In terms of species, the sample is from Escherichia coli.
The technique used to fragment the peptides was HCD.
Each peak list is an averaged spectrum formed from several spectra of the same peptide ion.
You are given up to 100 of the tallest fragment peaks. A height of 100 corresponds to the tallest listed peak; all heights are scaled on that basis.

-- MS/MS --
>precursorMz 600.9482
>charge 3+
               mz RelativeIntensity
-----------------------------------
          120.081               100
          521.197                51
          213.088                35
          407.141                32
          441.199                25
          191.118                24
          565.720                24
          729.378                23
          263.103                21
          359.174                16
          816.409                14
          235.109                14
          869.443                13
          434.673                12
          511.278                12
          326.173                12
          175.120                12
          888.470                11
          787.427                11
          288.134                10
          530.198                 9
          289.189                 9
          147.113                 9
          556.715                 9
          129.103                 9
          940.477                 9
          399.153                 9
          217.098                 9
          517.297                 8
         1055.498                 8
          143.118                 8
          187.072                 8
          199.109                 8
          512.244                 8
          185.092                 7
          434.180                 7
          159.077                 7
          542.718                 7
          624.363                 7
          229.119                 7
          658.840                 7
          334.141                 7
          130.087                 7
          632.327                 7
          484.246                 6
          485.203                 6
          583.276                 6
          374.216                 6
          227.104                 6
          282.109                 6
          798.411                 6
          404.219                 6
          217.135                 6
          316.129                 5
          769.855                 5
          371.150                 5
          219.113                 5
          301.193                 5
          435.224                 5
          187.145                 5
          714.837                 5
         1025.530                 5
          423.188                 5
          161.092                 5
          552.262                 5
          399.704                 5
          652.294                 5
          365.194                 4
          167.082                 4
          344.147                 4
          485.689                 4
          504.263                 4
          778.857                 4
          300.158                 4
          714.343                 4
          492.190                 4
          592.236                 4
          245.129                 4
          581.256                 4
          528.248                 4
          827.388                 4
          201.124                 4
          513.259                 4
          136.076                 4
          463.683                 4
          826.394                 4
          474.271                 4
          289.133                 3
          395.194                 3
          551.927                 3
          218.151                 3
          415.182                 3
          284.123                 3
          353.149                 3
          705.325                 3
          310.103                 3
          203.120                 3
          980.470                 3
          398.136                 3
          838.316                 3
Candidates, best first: {"FPEGSEEHTYLHAQR": 0.99}
Explained intensity: 23%
Backbone bonds with an ion: 9 of 14
Ion assignments: 175.120 y1 | 374.216 y3 | 511.278 y4 | 624.363 y5 | 787.427 y6 | 888.470 y7 | 1025.530 y8 | 513.259 y8 2+ | 778.857 y13 2+ | 827.388 y14 2+ | 551.927 y14 3+ | 245.129 b2 | 504.263 y8-H2O 2+ | 769.855 y13-H2O 2+ | 705.325 b12-H2O 2+ | 217.135 a2 | 284.123 int(PEG) | 120.081 imm(F) | 136.076 imm(Y) | 552.262 y14 3+ isotope